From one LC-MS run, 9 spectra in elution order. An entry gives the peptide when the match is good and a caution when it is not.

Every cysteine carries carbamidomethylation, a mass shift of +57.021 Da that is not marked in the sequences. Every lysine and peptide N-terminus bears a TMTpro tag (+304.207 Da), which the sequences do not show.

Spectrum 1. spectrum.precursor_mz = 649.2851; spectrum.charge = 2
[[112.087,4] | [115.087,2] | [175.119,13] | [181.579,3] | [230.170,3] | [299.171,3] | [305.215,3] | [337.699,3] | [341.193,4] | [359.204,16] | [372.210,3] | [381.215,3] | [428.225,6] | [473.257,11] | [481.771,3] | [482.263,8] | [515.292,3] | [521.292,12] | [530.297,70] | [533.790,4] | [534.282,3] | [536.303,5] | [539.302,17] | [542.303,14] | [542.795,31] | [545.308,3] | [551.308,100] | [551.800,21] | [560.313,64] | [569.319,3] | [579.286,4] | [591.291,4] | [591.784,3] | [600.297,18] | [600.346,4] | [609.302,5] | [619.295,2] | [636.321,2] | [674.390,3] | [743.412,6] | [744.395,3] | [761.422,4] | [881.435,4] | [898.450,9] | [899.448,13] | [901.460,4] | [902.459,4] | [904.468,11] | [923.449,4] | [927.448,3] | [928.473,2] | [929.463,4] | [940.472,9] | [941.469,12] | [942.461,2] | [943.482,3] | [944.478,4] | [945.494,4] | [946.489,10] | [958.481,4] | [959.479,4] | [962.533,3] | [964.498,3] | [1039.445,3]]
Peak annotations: 112.087 imm R-NH3; 175.119 y1; 305.215 intact tag; 337.699 b4-H3PO4++; 341.193 y3-H3PO4; 381.215 b5-H3PO4++; 428.225 y4-H3PO4; 600.297 parent-H3PO4++; 674.390 b4-H3PO4; 761.422 b5-H3PO4
Proposed peptide: S(+79.97)GSRSPS(+79.97)R (very weak, 35%) or S(+79.97)GSRS(+79.97)PSR (very weak, 30%) or SGS(+79.97)RSPS(+79.97)R (very weak, 10%) or SGS(+79.97)RS(+79.97)PSR (very weak, 5%)
The peaks do not settle the modification site.

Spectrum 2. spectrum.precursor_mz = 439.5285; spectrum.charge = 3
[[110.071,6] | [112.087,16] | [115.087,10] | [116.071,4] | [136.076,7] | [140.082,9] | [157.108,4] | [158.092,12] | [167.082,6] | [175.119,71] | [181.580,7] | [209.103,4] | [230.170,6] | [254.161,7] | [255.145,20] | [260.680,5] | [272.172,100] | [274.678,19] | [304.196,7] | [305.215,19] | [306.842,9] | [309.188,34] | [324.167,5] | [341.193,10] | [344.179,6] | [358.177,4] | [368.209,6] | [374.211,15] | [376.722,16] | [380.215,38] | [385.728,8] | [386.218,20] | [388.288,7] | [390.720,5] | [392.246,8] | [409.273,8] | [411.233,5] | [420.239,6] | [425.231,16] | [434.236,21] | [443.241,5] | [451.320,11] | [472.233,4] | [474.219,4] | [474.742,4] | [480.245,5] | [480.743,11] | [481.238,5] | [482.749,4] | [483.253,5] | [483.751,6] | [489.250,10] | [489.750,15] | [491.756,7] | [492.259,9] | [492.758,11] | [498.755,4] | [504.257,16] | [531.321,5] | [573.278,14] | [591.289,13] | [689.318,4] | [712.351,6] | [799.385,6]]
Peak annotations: 112.087 imm R-NH3; 136.076 imm Y; 157.108 y1-H2O; 158.092 y1-NH3; 175.119 y1; 254.161 y2-H2O; 255.145 y2-NH3; 272.172 y2; 274.678 b2++; 305.215 intact tag; 309.188 b3-H3PO4++; 341.193 y3-H3PO4; 358.177 b3++; 390.720 b4-H3PO4++; 392.246 b1; 474.219 b5-H3PO4++; 504.257 y4-H3PO4; 531.321 b2-NH3
Proposed peptide: SRS(+79.97)YS(+79.97)PR (very strong, 98%)

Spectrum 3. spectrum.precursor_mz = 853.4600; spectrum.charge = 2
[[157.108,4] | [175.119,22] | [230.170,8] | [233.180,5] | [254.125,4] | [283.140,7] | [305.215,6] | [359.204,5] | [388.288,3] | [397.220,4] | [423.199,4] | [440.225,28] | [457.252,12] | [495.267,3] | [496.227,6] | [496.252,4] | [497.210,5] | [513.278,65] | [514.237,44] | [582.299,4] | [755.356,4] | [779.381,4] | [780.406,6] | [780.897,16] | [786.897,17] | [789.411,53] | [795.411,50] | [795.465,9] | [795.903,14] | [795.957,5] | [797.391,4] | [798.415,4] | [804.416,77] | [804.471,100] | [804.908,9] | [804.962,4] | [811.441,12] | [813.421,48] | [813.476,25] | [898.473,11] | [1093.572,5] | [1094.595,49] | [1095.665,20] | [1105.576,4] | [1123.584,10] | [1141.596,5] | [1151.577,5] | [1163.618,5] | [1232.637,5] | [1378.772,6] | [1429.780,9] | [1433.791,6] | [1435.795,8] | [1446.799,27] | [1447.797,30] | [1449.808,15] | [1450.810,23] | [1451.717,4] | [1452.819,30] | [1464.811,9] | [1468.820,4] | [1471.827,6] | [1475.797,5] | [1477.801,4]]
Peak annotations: 157.108 y1-H2O; 175.119 y1; 305.215 intact tag; 359.204 y3; 495.267 y5-H2O; 496.252 y5-NH3; 513.278 y5; 582.299 y6-H3PO4; 804.471 parent-H3PO4++; 1095.665 b5-H3PO4
Proposed peptide: STTKS(+79.97)PGPSR (moderate, 80%)

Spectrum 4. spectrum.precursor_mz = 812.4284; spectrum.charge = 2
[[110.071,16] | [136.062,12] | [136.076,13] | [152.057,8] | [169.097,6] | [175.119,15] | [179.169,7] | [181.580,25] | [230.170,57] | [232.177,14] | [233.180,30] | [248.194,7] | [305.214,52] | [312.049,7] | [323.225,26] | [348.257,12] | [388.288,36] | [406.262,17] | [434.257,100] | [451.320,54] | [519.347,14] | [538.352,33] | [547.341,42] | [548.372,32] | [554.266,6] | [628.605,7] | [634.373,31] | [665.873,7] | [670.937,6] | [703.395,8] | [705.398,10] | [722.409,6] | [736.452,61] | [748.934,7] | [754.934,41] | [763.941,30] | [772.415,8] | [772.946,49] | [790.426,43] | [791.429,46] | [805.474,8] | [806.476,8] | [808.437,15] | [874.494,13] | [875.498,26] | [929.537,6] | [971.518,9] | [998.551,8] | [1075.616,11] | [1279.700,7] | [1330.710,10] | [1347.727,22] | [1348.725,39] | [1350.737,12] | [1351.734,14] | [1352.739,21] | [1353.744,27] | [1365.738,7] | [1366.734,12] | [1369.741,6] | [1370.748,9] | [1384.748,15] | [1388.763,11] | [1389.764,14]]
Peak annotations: 305.214 intact tag; 406.262 a1; 434.257 b1; 451.320 y1; 519.347 a2; 538.352 y2; 547.341 b2; 634.373 b3; 703.395 b4-H2O; 736.452 y4; 790.426 b5-H3PO4; 805.474 y5-H3PO4; 806.476 y5-H3PO4 iso1
Proposed peptide: EISSS(+79.97)PTSK (moderate, 80%) or EISS(+79.97)SPTSK (very weak, 10%)
The peaks do not settle the modification site.

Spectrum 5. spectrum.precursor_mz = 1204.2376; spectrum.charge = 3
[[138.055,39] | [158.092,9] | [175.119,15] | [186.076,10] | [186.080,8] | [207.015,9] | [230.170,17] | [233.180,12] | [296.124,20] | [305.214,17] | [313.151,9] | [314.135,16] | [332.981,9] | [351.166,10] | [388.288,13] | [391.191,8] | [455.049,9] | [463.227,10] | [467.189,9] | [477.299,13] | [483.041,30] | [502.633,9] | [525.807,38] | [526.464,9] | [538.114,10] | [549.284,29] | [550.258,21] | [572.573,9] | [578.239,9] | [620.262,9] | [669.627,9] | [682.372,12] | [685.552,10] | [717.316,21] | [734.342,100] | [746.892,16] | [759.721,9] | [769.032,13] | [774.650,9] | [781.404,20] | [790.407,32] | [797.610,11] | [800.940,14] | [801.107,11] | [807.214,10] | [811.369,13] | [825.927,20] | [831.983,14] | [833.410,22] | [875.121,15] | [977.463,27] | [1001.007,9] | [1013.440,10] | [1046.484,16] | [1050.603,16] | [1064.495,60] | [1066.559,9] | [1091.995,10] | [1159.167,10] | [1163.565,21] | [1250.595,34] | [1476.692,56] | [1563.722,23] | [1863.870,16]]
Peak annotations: 158.092 y1-NH3; 175.119 y1; 296.124 int. PSE-H2O; 305.214 intact tag; 314.135 int. PSE; 463.227 y5; 525.807 b4-H3PO4++; 549.284 b2; 550.258 y6; 620.262 y7-NH3; 682.372 b7-H3PO4++; 717.316 y8-NH3; 734.342 y8; 746.892 b8-H3PO4++; 790.407 b9-H3PO4++; 825.927 b10-H3PO4++; 833.410 y9; 977.463 y11; 1046.484 y12-H2O; 1050.603 b4-H3PO4; 1064.495 y12; 1163.565 y13; 1250.595 y14; 1476.692 y16; 1563.722 y17
Proposed peptide: EDKS(+79.97)PSEESAPTTSPESVSGSVPSSGSSGR (very strong, 98%)

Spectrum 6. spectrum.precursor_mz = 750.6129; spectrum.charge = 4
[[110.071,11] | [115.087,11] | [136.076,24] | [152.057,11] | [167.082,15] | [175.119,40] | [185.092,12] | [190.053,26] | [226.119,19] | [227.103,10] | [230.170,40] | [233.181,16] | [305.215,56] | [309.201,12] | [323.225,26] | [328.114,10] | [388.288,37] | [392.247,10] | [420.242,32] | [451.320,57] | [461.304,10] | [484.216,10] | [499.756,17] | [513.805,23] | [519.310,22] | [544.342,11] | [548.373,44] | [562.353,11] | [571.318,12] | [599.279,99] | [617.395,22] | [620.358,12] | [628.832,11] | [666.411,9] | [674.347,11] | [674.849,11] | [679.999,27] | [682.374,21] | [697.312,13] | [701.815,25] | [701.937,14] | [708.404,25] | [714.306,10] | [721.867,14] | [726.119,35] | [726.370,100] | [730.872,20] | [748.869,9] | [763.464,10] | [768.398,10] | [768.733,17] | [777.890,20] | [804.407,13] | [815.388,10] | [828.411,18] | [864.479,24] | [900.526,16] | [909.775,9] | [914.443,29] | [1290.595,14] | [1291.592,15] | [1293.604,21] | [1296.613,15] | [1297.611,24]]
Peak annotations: 136.076 imm Y; 175.119 y1; 305.215 intact tag; 392.247 a1; 420.242 b1; 484.216 int. PRDD; 519.310 b2; 599.279 y5; 674.347 b9-H3PO4++; 674.849 b9-H3PO4++ iso1; 679.999 y15+++; 682.374 b3; 714.306 y6; 726.119 parent-H3PO4++++; 726.370 parent-H3PO4++++ iso1; 777.890 y11++; 864.479 b5-H3PO4; 1290.595 y19++
Proposed peptide: DVYLS(+79.97)PRDDGYSTKDSYSSR (strong, 90%)

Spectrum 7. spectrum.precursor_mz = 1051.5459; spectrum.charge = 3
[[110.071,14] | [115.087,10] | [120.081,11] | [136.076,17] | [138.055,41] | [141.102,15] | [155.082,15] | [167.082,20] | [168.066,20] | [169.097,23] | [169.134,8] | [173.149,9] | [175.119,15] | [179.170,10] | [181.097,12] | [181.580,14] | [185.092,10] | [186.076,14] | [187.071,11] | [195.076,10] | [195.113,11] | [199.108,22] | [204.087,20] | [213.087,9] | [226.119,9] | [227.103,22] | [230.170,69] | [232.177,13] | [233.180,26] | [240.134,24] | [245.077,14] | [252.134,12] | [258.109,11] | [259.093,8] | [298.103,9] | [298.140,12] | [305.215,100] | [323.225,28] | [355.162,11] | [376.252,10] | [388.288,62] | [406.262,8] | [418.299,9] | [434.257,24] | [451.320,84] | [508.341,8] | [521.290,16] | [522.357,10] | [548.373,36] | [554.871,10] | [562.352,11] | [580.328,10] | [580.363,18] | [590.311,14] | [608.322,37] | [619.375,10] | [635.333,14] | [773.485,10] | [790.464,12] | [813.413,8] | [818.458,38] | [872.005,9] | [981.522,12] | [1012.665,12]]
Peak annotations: 120.081 imm F; 136.076 imm Y; 305.215 intact tag; 406.262 a1; 434.257 b1; 451.320 y1; 521.290 b2; 562.352 y2-H2O; 580.328 a3; 580.363 y2; 590.311 b3-H2O; 608.322 b3; 790.464 a5; 818.458 b5; 981.522 b6; 1012.665 y3
Proposed peptide: ESSPLYS(+79.97)PTFSDSTSAVKEK (weak, 50%) or ESSPLYSPTFS(+79.97)DSTSAVKEK (very weak, 10%) or ESSPLYSPTFSDS(+79.97)TSAVKEK (very weak, 10%) or ESSPLYSPT(+79.97)FSDSTSAVKEK (very weak, 5%)
The peaks do not settle the modification site.

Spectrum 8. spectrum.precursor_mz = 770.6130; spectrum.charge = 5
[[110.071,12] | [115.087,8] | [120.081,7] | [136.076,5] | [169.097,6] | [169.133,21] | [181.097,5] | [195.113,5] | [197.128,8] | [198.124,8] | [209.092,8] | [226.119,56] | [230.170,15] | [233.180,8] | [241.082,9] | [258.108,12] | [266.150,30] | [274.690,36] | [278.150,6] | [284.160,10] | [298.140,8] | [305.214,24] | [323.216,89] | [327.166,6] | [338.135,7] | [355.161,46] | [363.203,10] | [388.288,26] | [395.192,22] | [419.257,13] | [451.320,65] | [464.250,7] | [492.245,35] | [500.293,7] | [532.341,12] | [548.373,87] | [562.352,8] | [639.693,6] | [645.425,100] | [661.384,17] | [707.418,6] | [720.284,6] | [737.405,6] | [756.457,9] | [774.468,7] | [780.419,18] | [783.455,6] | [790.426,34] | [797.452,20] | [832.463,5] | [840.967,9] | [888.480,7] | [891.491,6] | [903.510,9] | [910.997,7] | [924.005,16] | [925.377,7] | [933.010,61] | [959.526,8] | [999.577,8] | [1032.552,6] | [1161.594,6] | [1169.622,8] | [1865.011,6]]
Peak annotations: 169.097 int. PA; 169.133 int. PV-CO; 195.113 int. PP; 197.128 int. PV; 198.124 int. PQ-CO; 226.119 int. PQ; 258.108 int. QE; 266.150 int. PPA; 274.690 y2++; 284.160 int. PVS; 298.140 int. PAE; 305.214 intact tag; 323.216 y3++; 355.161 int. PQE; 363.203 int. PPPA; 395.192 int. PPAE; 419.257 b1; 451.320 y1; 492.245 int. PPPAE; 500.293 y6++; 532.341 b2; 548.373 y2; 562.352 int. EK; 645.425 y3; 661.384 b3; 756.457 y4-H2O; 774.468 y4; 790.426 b4; 797.452 b8++; 840.967 b9++; 891.491 b10++; 903.510 b5; 933.010 b11-H3PO4++; 999.577 y6; 1032.552 b6; 1161.594 b7; 1865.011 b11-H3PO4
Proposed peptide: NLEELEEKSTT(+79.97)PPPAEPVSLPQEPPK (strong, 90%)

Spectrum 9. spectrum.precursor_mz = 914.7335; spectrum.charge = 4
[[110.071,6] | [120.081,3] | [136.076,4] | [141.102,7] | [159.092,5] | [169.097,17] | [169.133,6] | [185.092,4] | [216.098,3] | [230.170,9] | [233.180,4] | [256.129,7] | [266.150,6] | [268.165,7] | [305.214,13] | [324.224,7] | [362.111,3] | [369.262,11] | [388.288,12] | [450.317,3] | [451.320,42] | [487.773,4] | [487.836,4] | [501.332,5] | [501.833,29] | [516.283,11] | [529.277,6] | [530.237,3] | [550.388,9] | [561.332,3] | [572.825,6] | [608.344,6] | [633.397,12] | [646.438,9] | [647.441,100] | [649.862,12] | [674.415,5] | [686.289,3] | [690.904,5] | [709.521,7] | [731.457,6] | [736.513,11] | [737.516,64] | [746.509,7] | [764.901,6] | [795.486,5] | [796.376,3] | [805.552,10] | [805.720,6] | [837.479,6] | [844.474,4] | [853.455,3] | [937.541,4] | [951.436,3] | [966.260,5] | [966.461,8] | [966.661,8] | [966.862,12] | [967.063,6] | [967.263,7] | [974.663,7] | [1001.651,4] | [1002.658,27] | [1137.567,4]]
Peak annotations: 141.102 int. PA-CO; 159.092 imm W; 169.097 int. PA; 185.092 int. SP; 216.098 int. QS; 266.150 int. PPA; 268.165 int. PAV; 305.214 intact tag; 324.224 y3++; 362.111 int. PPS(+79.97); 369.262 b1++; 451.320 y1; 501.833 b4++; 550.388 y2; 633.397 b7-H3PO4++; 647.441 y3; 686.289 int. PPS(+79.97)PVQ; 709.521 a1; 731.457 b9-H3PO4++; 737.516 b1; 746.509 y4; 795.486 b10-H3PO4++; 844.474 b10++; 974.663 a4; 1002.658 b4
Proposed peptide: KPPAPPS(+79.97)PVQSQSPSTNWS(+79.97)PAVPVK (weak, 50%) or KPPAPPS(+79.97)PVQSQS(+79.97)PSTNWSPAVPVK (very weak, 30%) or KPPAPPS(+79.97)PVQSQSPS(+79.97)TNWSPAVPVK (very weak, 5%)
The peaks do not settle the modification site.

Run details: Origin (species): Homo sapiens. Organoids were sonicated and digested with trypsin on S-Traps, then labelled in five TMTpro 16-plexes with a pooled reference channel. Peptides were split for high-pH reverse-phase fractionation (8 fractions) and Fe-NTA phosphopeptide enrichment (5 fractions), then analysed on an Orbitrap Fusion Lumos. The sample: material: cortical organoids. Protein cleavage by trypsin. Spectra from Orbitrap Fusion Lumos, fragmentation method HCD.